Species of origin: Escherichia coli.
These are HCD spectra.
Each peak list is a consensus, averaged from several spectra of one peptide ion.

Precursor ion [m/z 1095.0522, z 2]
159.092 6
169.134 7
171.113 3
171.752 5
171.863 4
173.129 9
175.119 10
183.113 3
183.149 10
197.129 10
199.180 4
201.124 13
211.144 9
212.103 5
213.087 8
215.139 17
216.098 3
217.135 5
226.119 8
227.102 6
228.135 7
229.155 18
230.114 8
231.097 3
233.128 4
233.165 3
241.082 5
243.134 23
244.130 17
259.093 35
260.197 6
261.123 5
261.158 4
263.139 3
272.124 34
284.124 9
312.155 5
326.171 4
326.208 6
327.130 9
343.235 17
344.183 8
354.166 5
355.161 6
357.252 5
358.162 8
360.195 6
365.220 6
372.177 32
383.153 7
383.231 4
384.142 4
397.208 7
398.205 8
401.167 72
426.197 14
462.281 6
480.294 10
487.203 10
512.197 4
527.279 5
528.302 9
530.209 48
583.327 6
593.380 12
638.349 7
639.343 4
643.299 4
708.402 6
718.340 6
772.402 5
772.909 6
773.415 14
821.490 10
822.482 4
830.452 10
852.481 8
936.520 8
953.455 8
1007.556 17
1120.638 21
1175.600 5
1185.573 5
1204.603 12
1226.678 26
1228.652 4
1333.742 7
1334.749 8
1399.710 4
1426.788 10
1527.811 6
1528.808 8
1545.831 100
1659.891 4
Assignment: DLEE[+43.9898]IPDNVIADLDIHPVK
How sure: 80%
Lower-ranked matches: DLE[+43.9898]EIPDNVIADLDIHPVK (20%)
Fragment ions for the first candidate: 1545.831 is y14, 1120.638 is y10, 229.155 is y2-NH3, 1007.556 is y9, 343.235 is y3, 773.415 is y14++, 426.197 is int. PDNV, 201.124 is a2, 593.380 is y5, 480.294 is y4, 821.490 is y7, 327.130 is int. PDN, 936.520 is y8, 1528.808 is y14-NH3, 1334.749 is y12 M+1, 358.162 is b3, 1333.742 is y12, 708.402 is y6, 462.281 is y4-H2O, 326.208 is y3-NH3, 1527.811 is y14-H2O, 822.482 is y7 M+1, 326.171 is int. IPD